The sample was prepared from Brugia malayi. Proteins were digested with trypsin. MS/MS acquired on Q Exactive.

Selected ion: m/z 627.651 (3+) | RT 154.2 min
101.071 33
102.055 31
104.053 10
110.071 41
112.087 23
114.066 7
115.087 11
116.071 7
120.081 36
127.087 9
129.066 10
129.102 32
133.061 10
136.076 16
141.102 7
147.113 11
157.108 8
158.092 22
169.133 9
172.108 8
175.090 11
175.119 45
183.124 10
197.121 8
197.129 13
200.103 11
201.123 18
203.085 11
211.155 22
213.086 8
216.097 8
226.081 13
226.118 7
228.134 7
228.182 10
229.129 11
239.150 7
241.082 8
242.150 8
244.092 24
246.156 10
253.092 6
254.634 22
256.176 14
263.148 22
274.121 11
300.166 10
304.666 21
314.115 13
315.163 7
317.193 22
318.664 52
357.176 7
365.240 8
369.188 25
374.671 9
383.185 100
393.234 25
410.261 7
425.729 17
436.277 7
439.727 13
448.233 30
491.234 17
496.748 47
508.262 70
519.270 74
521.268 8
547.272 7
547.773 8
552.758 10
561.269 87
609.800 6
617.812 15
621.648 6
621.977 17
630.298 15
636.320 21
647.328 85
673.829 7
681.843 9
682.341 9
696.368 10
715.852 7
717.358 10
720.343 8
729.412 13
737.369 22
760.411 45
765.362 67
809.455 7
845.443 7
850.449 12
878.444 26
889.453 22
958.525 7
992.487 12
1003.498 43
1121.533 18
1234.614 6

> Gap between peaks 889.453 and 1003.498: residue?
Difference 114.045, in line with asparagine (N) (residue mass 114.043).

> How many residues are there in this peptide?
It has 16 residues.

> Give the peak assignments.
383.185 (b6^2), 561.269 (b9^2), 647.328 (y6), 519.270 (y5), 508.262 (b4), 765.362 (b6), 318.664 (b5^2), 496.748 (b8^2), 760.411 (y7), 175.119 (y1), 1003.498 (y9), 110.071 (imm(H)), 120.081 (b2-NH3^2), 101.071 (imm(Q)), 102.055 (imm(E)), 448.233 (y4), 878.444 (b7), 393.234 (b3), 244.092 (int DQ), 112.087 (imm(R-NH3)), 737.369 (a6), 889.453 (y8), 158.092 (y1-NH3), 254.634 (b4^2), 317.193 (y3), 636.320 (b5), 1121.533 (b9), 491.234 (b4-NH3), 621.977 (precursor-NH3^3), 617.812 (b10^2), 630.298 (y6-NH3), 256.176 (b2), 439.727 (b7^2), 850.449 (a7), 992.487 (b8), 175.090 (int AM-CO), 274.121 (int AMA), 200.103 (int QA), 229.129 (y2-NH3), 203.085 (int AM), 300.166 (y3-NH3), 717.358 (b12^2), 246.156 (y2), 552.758 (b9-NH3^2), 104.053 (imm(M)), 228.182 (a2), 374.671 (b6-NH3^2), 682.341 (b11^2 13C), 681.843 (b11^2), 157.108 (y1-H2O), 172.108 (int QA-CO), 242.150 (int LQ), 216.097 (int DQ-CO), 365.240 (a3), 197.121 (b3^2), 239.150 (b2-NH3), 357.176 (int EIN), 228.134 (int IN), 253.092 (int HD), 1234.614 (b10), 621.648 (precursor-H2O^3)

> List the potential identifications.
RVHDQEINELQAMAAR
Confidence in the match: 99%

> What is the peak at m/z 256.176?
The m/z 256.176 peak is b2, meaning the first 2 residues (RV), charge 1+.

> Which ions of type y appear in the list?
y1, y2, y3, y4, y5, y6, y7, y8 and y9.

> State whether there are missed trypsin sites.
1: after R1.